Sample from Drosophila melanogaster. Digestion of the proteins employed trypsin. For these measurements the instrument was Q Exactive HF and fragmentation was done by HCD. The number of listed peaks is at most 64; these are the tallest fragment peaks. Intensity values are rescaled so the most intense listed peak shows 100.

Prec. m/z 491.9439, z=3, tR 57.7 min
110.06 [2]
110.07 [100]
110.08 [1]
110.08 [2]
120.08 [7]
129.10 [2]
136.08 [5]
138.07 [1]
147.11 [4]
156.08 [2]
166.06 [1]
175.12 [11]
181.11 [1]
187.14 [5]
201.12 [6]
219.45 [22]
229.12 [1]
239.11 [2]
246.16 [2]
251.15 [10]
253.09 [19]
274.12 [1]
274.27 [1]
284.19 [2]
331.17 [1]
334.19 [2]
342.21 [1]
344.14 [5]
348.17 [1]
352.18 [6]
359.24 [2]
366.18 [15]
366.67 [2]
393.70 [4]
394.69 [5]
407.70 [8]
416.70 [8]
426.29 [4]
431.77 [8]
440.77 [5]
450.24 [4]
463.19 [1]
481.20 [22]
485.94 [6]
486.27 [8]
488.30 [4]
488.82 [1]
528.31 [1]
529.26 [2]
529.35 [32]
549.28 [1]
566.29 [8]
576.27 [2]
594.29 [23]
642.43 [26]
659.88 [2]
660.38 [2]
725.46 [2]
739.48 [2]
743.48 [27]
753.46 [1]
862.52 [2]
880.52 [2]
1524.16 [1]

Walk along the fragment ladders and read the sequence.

The uncharged mass of the precursor at m/z 491.9439 (3+) is 1472.810 Da.

The y series goes from the C-terminus, and its starting value is water plus a proton (19.018):
y1 175.12: +156.10 = R
y2 246.16: +71.04 = A
y3 359.24: +113.08 = L/I
y5 529.35: +170.11 = a gap consistent with A + V, or G + L/I
y6 642.43: +113.08 = L/I
y7 743.48: +101.05 = T
Final y -> MH+: 730.34 = residues left unassigned

From the N-terminus, the b series, with one proton (1.007) as its origin:
b2 253.09: +252.08 = a gap consistent with D + H
b3 366.18: +113.09 = L/I
b4 481.20: +115.02 = D
b5 594.29: +113.09 = L/I

The complement of y 743.48 lies 137.05 from b 594.29: H

From these steps alone: [252.08]LDLHTL[170.11]LAR. Any L could be I.

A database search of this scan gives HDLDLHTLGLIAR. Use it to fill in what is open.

HD weighs 252.086, for the gap of 252.08.
GL weighs 170.106, for the gap of 170.11.
The whole peptide comes to 1472.810 Da, against 1472.810 measured.

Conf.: very strong, 99%
Annotated peaks: immonium H at 110.07; y1 at 175.12; int(HT) at 239.11; y2 at 246.16; int(LH) at 251.15; b2 at 253.09; int(LGL) at 284.19; y3-NH3 at 342.21; int(DLD) at 344.14; b3-H2O at 348.17; y3 at 359.24; b3 at 366.18; b7-H2O++ at 407.70; b7++ at 416.70; y8-H2O++ at 431.77; y8++ at 440.77; b4-H2O at 463.19; b4 at 481.20; prec-H2O+++ at 485.94; prec-NH3+++ at 486.27; y9-H2O++ at 488.30; y5 at 529.35; a5 at 566.29; b5-H2O at 576.27; b5 at 594.29; y6 at 642.43; y12-H2O++ at 659.88; y12-H2O++ isotope at 660.38; y7-H2O at 725.46; y7 at 743.48; y8-H2O at 862.52